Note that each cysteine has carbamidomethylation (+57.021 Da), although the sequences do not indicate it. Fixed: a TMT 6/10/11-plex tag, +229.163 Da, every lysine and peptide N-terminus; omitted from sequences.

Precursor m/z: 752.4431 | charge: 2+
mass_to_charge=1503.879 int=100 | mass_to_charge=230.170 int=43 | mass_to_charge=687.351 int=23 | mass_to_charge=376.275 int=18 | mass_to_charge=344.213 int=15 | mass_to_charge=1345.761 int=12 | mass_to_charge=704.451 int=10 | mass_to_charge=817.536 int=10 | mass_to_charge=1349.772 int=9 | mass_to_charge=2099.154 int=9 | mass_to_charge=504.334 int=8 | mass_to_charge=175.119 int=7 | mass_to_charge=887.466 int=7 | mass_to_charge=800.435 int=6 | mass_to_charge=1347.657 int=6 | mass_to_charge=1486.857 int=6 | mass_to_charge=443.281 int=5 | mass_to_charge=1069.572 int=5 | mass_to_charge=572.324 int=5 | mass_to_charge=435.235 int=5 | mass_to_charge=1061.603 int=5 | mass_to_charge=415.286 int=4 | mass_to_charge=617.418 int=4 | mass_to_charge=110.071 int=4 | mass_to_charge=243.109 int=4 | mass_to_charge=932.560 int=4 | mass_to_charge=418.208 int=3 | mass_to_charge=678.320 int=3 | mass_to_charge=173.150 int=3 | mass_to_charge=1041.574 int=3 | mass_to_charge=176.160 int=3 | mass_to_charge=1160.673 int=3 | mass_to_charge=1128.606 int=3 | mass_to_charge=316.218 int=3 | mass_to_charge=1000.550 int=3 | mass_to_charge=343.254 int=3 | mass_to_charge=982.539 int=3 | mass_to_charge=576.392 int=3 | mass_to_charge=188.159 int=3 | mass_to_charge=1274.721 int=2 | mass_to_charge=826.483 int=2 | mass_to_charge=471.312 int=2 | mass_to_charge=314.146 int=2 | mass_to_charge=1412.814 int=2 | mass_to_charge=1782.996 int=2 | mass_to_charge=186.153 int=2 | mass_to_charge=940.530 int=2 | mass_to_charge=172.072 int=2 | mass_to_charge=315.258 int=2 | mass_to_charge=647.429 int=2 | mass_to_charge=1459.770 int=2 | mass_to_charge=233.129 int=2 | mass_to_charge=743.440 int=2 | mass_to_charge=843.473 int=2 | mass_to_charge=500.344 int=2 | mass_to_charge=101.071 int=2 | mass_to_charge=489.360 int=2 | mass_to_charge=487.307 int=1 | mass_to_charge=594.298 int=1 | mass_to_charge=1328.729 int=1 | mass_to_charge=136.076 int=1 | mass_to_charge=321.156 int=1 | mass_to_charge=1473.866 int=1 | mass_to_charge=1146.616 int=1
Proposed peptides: {"NVEDISLQK": 0.99}
Formula: C60[13C]8H116N14[15N]2O21 | Calculated mass: 1502.8710 Da | Precursor mass error: +0.4 ppm | Cleavages seen: 8 of 8 | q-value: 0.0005 | Organism: Homo sapiens | Measured neutral mass: 1502.872 Da | Order not fixed by the main ion series: none
Fragment annotation:
101.071	immonium Q
230.170	intact tag
316.218	a1
344.213	b1
376.275	y1
415.286	a2
443.281	b2
487.307	y2-NH3
504.334	y2
572.324	b3
617.418	y3
687.351	b4
704.451	y4
743.440	precursor-H2O++
800.435	b5
817.536	y5
887.466	b6
932.560	y6
982.539	b7-H2O
1000.550	b7
1061.603	y7
1128.606	b8
1160.673	y8
1503.879	precursor

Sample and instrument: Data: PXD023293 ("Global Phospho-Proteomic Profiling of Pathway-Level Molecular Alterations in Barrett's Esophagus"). The analysed material came from Homo sapiens. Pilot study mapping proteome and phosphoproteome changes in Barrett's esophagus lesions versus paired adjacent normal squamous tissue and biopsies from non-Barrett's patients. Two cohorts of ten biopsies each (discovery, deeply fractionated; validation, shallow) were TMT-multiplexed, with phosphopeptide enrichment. Proteins were subjected to digestion with trypsin. Tandem mass spectra were obtained on Q Exactive HF-X. Where isotope peaks gave a fragment's charge, it was converted to its singly charged m/z.